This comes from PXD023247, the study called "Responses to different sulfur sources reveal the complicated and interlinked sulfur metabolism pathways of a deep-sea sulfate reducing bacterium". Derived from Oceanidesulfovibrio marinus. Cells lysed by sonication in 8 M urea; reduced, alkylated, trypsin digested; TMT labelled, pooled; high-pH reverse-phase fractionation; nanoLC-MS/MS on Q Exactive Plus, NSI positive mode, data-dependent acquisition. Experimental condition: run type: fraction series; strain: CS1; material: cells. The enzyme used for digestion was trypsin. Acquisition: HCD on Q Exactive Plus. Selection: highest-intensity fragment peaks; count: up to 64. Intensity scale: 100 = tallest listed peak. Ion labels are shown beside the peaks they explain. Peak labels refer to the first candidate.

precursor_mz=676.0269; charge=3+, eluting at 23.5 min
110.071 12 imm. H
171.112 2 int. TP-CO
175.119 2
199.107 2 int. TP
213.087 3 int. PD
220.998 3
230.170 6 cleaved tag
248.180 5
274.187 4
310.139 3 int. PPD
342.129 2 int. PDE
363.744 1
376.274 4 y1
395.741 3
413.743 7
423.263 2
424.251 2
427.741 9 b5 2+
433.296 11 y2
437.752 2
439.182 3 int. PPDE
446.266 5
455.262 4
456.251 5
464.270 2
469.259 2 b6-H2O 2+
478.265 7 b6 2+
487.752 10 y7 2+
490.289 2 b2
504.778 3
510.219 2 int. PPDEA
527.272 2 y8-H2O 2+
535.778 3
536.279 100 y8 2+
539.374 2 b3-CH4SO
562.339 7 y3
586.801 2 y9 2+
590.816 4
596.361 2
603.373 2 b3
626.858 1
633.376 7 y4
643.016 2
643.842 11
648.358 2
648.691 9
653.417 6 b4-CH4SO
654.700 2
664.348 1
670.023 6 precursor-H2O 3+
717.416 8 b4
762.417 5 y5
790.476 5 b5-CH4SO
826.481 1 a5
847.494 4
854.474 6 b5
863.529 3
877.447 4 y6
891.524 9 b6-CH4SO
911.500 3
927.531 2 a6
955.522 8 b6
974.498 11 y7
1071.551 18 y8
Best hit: (+229.16)-M(+15.99)LLNHTPPDEAEGK(+229.16) (confidence 99%)
PTMs: a TMT 6/10/11-plex tag on the N-terminus, oxidation on M1 and a TMT 6/10/11-plex tag on K14
Calculated monoisotopic mass: 2025.0607 Da
Precursor mass error: -0.9 ppm
From protein: Alkylhydroperoxidase family enzyme, contains CxxC motif (DQK91_15660, A0A6P1ZDI2)
Residues: 1-14
Neutral mass: 2025.059 Da